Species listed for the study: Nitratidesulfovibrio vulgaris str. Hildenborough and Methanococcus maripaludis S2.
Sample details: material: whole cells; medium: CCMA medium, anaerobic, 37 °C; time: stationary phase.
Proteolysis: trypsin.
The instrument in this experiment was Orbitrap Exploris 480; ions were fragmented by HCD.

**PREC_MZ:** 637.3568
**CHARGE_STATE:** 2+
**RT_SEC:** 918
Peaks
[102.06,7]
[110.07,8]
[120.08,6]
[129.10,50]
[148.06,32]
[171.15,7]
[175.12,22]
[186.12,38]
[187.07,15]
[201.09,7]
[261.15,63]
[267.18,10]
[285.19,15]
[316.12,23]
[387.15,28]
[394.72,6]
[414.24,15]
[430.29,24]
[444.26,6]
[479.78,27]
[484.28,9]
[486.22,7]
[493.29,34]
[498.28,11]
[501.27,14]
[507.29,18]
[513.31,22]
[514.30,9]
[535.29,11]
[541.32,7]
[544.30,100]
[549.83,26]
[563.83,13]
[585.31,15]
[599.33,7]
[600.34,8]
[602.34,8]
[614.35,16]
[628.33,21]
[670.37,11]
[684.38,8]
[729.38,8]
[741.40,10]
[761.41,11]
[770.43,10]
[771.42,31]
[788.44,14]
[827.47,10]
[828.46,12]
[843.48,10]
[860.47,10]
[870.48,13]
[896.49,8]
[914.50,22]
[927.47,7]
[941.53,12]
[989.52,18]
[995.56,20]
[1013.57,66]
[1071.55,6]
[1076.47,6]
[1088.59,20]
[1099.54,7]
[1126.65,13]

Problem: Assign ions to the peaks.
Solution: {"148.06": "y1 +E", "261.15": "y2 +L", "761.41": "y7", "860.47": "y8 +V", "989.52": "y9 +E", "1088.59": "y10 +V", "186.12": "b2 +GK", "285.19": "b3 +V", "414.24": "b4 +E", "513.31": "b5 +V", "827.47": "b8 +KDA", "914.50": "b9 +S", "1013.57": "b10 +V", "507.29": "b10(2+)", "1126.65": "b11 +L", "563.83": "b11(2+)", "600.34": "y11-17(2+)", "267.18": "b3-18", "896.49": "b9-18", "995.56": "b10-18", "498.28": "b10-18(2+)", "102.06": "Imm-E"}

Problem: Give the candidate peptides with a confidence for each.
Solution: GKVEVKDASVLE
Probability correct: 0.99
Apparently also in the isolation window: AFEDAAAAARPAN/2 at m/z 637.81, with y6 599.33, y7 670.37, y8 741.40, y10 927.47